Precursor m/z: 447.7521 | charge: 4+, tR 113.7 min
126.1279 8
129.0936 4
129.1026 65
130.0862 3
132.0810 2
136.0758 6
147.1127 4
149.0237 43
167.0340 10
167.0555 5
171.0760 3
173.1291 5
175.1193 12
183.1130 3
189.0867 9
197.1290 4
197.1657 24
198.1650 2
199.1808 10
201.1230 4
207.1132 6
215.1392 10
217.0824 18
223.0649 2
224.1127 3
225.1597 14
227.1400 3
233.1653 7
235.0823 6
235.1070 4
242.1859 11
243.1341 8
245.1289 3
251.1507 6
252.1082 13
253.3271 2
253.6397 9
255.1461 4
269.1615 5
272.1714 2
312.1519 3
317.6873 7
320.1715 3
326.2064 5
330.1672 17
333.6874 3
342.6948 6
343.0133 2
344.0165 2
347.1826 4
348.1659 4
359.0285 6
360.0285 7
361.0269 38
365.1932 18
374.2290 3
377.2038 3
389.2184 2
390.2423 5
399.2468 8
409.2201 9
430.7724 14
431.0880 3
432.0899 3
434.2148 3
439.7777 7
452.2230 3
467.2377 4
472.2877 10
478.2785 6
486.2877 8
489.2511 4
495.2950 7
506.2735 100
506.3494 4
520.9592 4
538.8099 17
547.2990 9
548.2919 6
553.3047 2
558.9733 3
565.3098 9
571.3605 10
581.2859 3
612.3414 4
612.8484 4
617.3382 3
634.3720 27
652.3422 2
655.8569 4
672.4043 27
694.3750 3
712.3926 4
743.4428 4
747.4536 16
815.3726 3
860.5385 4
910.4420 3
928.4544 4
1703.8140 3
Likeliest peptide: LNHLSFSELLKPFSR
Chance of being right: 99%
Modified residues: none | Share of listed intensity explained: 39% | From protein: Trafficking protein particle complex 8 (Trappc8, A0A286YCX6) | Residues: 34-48 | Taxon: Mus musculus
Marked peaks: 506.2735 is y4, 634.3720 is y5, 365.1932 is b3, 330.1672 is int. SEL, 538.8099 is y9++, 747.4536 is y6, 430.7724 is y7++, 175.1193 is y1, 409.2201 is y3, 253.6397 is y4++, 565.3098 is b5, 547.2990 is b5-H2O, 486.2877 is y8-H2O++, 317.6873 is y5++, 495.2950 is y8++, 478.2785 is b4, 348.1659 is b3-NH3, 860.5385 is y7, 655.8569 is y11++, 612.8484 is y10++ isotope, 928.4544 is b8, 612.3414 is y10++, 520.9592 is y13+++, 347.1826 is b3-H2O, 489.2511 is y4-NH3, 452.2230 is int. NHLS, 694.3750 is b6-H2O, 910.4420 is b8-H2O, 374.2290 is y6++, 617.3382 is y5-NH3, 558.9733 is y14+++, 245.1289 is y2-NH3

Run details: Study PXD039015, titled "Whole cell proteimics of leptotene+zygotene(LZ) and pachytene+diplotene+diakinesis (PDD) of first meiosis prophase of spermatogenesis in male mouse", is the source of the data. The material is from Mus musculus. Enzyme used for proteolysis: trypsin. Spectra from Q Exactive Plus, fragmentation method HCD.